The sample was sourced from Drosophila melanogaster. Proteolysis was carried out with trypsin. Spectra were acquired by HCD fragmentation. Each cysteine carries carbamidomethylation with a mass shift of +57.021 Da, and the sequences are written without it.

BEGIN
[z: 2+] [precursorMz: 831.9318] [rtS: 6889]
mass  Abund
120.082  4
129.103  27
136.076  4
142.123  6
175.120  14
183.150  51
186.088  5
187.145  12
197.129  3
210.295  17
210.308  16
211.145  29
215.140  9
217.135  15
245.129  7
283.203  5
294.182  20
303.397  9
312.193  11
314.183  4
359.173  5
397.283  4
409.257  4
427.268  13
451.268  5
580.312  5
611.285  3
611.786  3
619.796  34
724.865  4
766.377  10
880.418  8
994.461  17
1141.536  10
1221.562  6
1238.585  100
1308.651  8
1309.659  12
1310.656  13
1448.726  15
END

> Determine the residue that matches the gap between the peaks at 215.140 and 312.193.
The residue mass of proline (P) is 97.053, which matches the gap of 97.053.

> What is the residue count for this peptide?
14 residues.

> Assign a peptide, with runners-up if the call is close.
ITPLPFNNGEEYLR (0.99)

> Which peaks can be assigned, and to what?
1238.585 [y10], 183.150 [PL-28 internal], 619.796 [y10^2+], 211.145 [PL internal], 294.182 [b3-18], 994.461 [y8], 1448.726 [y12], 217.135 [PF-28 internal], 175.120 [y1], 187.145 [a2], 312.193 [b3], 1141.536 [y9], 766.377 [y6], 215.140 [b2], 880.418 [y7], 245.129 [PF internal], 1221.562 [y10-17], 580.312 [y4], 451.268 [y3], 359.173 [PFN internal], 120.082 [imm. F], 136.076 [imm. Y], 724.865 [y12^2+], 611.786 [y10-17^2+ isotope], 197.129 [b2-18], 611.285 [y10-17^2+]

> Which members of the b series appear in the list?
b2 and b3.

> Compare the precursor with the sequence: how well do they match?
The calculated m/z equals 831.9279; accordingly, the error equals +4.6 ppm.